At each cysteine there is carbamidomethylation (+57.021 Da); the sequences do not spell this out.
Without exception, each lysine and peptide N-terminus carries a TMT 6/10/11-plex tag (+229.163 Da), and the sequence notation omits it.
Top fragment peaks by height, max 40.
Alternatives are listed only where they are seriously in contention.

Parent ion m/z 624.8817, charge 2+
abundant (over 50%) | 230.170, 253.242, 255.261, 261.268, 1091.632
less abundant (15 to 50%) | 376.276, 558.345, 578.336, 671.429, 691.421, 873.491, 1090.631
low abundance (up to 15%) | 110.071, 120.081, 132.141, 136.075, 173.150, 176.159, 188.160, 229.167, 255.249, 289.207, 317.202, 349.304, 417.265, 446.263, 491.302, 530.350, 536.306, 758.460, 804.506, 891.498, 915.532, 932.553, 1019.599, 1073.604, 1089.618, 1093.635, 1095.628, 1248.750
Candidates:
* SQILSDK (0.99)
Chemical formula: C49[13C]8H99N11[15N]2O17; Error: -0.2 ppm; Intensity explained: 35%; Cleavages seen: 6 of 6; Protein: VWFA domain-containing protein (MGAL_10B079265, A0A8B6FVB6); Residues: 332-338; Organism: Mytilus galloprovincialis; Precursor neutral mass: 1247.749 Da
Annotated peaks: 230.17 whole tag | 289.21 a1 | 317.20 b1 | 376.28 y1 | 417.27 a2 | 491.30 y2 | 530.35 a3 | 558.35 b3 | 578.34 y3 | 671.43 b4 | 691.42 y4 | 758.46 b5 | 804.51 y5 | 873.49 b6 | 915.53 y6-NH3 | 932.55 y6 | 1248.75 precursor

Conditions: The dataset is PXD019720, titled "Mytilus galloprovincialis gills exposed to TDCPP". Taxon: Mytilus galloprovincialis. Conditions of this sample: run type: fraction series; material: gills; mixed conditions: control, solvent control (acetone) and TDCPP 10 µg/L at 7 and 28 days; extract: high pH reversed-phase peptide fraction; fraction: fraction 5. Digestion protease: trypsin. What were the spectra measured on? LTQ Orbitrap Elite.